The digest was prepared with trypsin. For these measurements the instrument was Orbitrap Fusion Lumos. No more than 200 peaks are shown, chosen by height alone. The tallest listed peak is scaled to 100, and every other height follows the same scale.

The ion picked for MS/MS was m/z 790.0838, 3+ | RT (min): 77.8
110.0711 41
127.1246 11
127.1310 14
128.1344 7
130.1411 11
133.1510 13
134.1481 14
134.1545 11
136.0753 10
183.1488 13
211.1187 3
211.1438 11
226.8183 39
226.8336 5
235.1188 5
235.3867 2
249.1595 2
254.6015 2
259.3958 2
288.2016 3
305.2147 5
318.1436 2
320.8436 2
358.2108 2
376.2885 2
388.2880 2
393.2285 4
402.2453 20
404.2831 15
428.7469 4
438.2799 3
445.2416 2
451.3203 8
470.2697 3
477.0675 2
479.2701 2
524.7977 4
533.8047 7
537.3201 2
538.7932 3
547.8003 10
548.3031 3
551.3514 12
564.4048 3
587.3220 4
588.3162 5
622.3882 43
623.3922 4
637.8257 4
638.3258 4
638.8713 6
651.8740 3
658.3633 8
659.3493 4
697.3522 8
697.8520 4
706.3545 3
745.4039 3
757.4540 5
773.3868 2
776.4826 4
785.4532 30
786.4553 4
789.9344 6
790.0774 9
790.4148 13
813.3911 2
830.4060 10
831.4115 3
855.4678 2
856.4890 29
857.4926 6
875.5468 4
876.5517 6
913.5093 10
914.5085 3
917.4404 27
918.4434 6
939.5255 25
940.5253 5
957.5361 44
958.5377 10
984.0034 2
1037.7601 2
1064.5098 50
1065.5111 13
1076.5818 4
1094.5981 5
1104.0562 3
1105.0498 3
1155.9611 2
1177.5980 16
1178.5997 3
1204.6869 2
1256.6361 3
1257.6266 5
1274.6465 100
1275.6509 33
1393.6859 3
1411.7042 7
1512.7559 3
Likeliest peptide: [+304.2071]-VFAYATHPIFSGNAAN[+0.9840]NLR
Assignment confidence: 0.80
Next best: [+304.2071]-VFAYATHPIFSGN[+0.9840]AANNLR (prob. 0.15)
Same sequence; the site is what is uncertain.
Interpreted peaks (first sequence):
y2+	288.2016
y3+	402.2453
y5+	588.3162
y6+	659.3493
y7+	773.3868
y8+	830.4060
y9+	917.4404
y10+	1064.5098
y11+	1177.5980
y12+	1274.6465
y12++	637.8257
y13+	1411.7042
y13++	706.3545
y14+	1512.7559
b1+	404.2831
b2+	551.3514
b3+	622.3882
b4+	785.4532
b5+	856.4890
b6+	957.5361
b7+	1094.5981
b7++	547.8003
b16++	984.0034
y8-NH3+	813.3911
y12-H2O+	1256.6361
y12-NH3+	1257.6266
y13-H2O+	1393.6859
y13-H2O++	697.3522
b6-H2O+	939.5255
b7-H2O+	1076.5818
b7-H2O++	538.7932
b8-H2O++	587.3220
a1+	376.2885
a4+	757.4540
internal PI-CO	183.1488
internal PI	211.1438
internal HP	235.1188
internal PIF	358.2108
internal PIFS	445.2416
immonium H	110.0711
immonium Y	136.0753
cleaved tag	305.2147
reporter	127.1246
reporter	127.1310
reporter	128.1344
reporter	130.1411
reporter	133.1510
reporter	134.1481
reporter	134.1545
b7++ M+1	548.3031
b3+ M+1	623.3922
y12++ M+1	638.3258
y13-H2O++ M+1	697.8520
b4+ M+1	786.4553
y8+ M+1	831.4115
b5+ M+1	857.4926
y9+ M+1	918.4434
b6-H2O+ M+1	940.5253
b6+ M+1	958.5377
y10+ M+1	1065.5111
y11+ M+1	1178.5997
y12+ M+1	1275.6509